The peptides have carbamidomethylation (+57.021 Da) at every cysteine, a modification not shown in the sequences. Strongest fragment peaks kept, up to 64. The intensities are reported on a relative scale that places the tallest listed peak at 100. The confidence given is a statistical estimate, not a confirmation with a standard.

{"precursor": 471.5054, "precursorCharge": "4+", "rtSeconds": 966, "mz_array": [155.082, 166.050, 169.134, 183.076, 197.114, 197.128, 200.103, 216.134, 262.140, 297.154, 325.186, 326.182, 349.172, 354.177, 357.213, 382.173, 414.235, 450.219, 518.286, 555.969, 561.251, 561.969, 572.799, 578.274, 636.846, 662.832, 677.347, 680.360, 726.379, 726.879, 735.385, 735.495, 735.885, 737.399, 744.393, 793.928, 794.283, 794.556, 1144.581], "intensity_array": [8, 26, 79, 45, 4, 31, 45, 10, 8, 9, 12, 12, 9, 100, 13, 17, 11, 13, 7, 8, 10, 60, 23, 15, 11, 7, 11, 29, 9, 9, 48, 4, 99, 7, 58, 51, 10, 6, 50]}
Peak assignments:
  262.140 y2
  349.172 y3
  450.219 y4
  578.274 y5
  677.347 y6
  1144.581 y9
  572.799 y9++
  636.846 y10++
  680.360 y11++
  744.393 y12++
  793.928 y13++
  561.969 y14+++
  200.103 b2
  297.154 b3
  561.251 y5-NH3
  735.385 y12-H2O++
  735.885 y12-NH3++
  183.076 b2-NH3
  169.134 int. PV-CO
  197.128 int. PV
  216.134 int. SK
  325.186 int. QPV
Proposed sequence: AQPVQSKPQK[GG]VQTSDK 0.95; alternatively AQPVQSK[GG]PQKVQTSDK 0.05
The peaks do not settle the modification site.
Chemical formula: C79H135N25O28
Precursor mass error: +0.9 ppm
Intensity explained: 74%
Neutral mass: 1881.992 Da

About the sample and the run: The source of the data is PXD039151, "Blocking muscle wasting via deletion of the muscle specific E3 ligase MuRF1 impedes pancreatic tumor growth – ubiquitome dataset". The biological source of the sample is Mus musculus. The study asks whether the muscle-specific E3 ubiquitin ligase MuRF1 is required for muscle wasting caused by pancreatic cancer. Wild-type and MuRF1 knockout mice received orthotopic KPC pancreatic tumor cells or saline (sham), and tibialis anterior muscles were collected over tumor progression. This dataset covers the ubiquitinome, measured on pooled muscle samples per group. Recorded for this sample: material: tibialis anterior muscle (pooled); extract: diGly (K-ε-GG) ubiquitin remnant peptide enrichment. Protease used: trypsin. The spectra come from Orbitrap Fusion Lumos, and fragmentation was by HCD.